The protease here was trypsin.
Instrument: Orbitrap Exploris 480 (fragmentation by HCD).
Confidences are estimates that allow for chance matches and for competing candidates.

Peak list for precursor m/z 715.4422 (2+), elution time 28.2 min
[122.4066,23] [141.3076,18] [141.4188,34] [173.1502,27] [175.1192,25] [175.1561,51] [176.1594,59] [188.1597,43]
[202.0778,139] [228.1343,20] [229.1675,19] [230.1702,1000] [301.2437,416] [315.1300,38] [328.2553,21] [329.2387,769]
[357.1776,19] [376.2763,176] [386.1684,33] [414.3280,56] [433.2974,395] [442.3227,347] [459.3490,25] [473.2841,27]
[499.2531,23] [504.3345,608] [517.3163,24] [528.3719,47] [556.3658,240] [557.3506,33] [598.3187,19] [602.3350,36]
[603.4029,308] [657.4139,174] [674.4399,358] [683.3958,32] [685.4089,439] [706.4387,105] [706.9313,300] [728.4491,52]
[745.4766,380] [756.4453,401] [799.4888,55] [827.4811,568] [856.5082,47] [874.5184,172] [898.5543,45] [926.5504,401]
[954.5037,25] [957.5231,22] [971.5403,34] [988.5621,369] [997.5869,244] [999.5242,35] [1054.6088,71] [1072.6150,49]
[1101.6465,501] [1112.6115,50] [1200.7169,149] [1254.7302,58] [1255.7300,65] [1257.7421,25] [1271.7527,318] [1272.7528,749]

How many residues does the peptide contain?
Residues: 10.

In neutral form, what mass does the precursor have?
By the relation M = (m/z − 1.00728) × 2, M is 1428.870 Da.

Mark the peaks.
228.1343,internal LN
230.1702,intact tag
301.2437,a1
315.1300,internal NEA
329.2387,b1
357.1776,internal LNE
376.2763,y1
386.1684,internal NEAA
414.3280,a2
433.2974,y2
442.3227,b2
504.3345,y3
528.3719,a3
556.3658,b3
603.4029,y4
657.4139,y5-NH3
674.4399,y5
685.4089,b4
706.4387,precursor-H2O^2+
706.9313,precursor-NH3^2+
728.4491,y6-NH3
745.4766,y6
756.4453,b5
799.4888,a6
827.4811,b6
856.5082,y7-H2O
874.5184,y7
898.5543,a7
926.5504,b7
971.5403,y8-NH3
988.5621,y8
997.5869,b8
1054.6088,b9
1101.6465,y9

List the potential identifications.
(tmt)-VLNEAAVAGK(tmt) (99%)

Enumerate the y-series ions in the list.
y1, y2, y3, y4, y5, y6, y7, y8 and y9.